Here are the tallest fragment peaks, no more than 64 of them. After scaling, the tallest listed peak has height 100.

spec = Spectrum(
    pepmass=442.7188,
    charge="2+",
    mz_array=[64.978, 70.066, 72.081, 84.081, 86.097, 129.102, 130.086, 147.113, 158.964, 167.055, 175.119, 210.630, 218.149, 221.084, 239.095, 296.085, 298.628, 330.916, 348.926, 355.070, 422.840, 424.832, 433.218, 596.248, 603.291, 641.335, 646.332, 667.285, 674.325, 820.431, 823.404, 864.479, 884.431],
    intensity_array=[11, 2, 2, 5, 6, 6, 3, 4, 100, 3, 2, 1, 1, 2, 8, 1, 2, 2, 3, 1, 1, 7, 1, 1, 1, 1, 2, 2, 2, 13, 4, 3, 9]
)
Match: RYEM(ox)AAK [0.90]
Mods: oxidation on M4 | Molecular formula: C37H61N11O12S | Explained intensity: 17% | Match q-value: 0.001 | From protein: Putative rhomboid family protein (NVIE_029200, A0A060HNY9) | Order taken from the database: R1-M4
Matched peaks:
m/z 147.113: y1
m/z 218.149: y2
m/z 596.248: b4
m/z 298.628: b4++
m/z 667.285: b5
m/z 129.102: y1-H2O
m/z 130.086: y1-NH3
m/z 603.291: b5-CH4SO
m/z 674.325: b6-CH4SO
m/z 884.431: prec
m/z 84.081: imm K-NH3

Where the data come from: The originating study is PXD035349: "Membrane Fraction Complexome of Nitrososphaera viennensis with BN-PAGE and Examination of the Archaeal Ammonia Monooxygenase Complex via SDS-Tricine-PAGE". Taxonomy: Nitrososphaera viennensis EN76. The study characterises the membrane protein complexes of the ammonia-oxidizing archaeon Nitrososphaera viennensis to determine the subunit composition of the ammonia monooxygenase (AMO) complex. Membrane proteins from bioreactor-grown cells were separated by blue native PAGE, and gel bands were analysed by proteomics. The main AMO band was further resolved by SDS-Tricine-PAGE, and an AmoC band was digested with trypsin, chymotrypsin or GluC to distinguish AmoC homologs. Sample details: strain: EN76; material: membrane fraction; medium: freshwater medium with ammonium chloride and pyruvate; setting: continuous bioreactor culture; extract: n-dodecyl-beta-D-maltoside solubilised membrane proteins, gel bands. Digestion protease: trypsin. The instrument used was Q Exactive HF. Note that fragments of known charge are reported as if singly charged.